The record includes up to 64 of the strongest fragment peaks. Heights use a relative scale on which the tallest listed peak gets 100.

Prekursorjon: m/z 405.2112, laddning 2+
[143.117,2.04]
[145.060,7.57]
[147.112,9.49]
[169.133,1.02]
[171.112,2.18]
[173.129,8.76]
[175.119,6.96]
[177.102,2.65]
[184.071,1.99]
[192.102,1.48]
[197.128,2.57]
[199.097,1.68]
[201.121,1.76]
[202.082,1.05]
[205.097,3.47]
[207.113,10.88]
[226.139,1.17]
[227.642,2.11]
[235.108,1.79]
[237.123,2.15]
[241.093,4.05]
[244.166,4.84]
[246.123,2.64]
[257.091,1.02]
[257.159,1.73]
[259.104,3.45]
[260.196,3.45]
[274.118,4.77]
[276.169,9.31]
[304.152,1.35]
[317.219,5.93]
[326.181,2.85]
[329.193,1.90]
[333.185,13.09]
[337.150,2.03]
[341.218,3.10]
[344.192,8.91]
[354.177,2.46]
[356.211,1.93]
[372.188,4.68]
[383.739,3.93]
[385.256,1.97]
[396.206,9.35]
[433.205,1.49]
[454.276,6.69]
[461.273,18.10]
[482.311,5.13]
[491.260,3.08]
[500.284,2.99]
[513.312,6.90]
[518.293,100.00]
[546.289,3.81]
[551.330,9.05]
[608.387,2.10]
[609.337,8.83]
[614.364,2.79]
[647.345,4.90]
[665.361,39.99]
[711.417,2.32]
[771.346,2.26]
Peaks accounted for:
- 147.112: y1 +K
- 260.196: y2 +L
- 317.219: y3 +G
- 461.273: y5 +GS
- 518.293: y6 +G
- 665.361: y7 +F
- 333.185: y7(2+)
- 145.060: b2 +GS
- 500.284: y6-18
- 647.345: y7-18
- 274.118: b3-18
- 396.206: parent-18(2+)
- 143.117: internal GL-28
- 171.112: internal GL
- 177.102: internal FG-28
- 184.071: internal GGS-18
- 202.082: internal GGS
- 205.097: internal FG
- 207.113: internal SF-28
- 235.108: internal SF
- 259.104: internal GGSG
Candidates:
* GSFGGSGLK (very strong)
Modified residues: none
Molecular formula: C35H56N10O12
Monoisotopic mass: 808.4079 Da
Share of listed intensity explained: 64%
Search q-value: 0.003
Order taken from the database: G1-S2, G5-S6

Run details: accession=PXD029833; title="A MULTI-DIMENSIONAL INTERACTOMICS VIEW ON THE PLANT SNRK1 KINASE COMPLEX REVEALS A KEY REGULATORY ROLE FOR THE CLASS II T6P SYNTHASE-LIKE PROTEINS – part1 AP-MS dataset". The sample is from Arabidopsis thaliana. Proteins were digested with trypsin.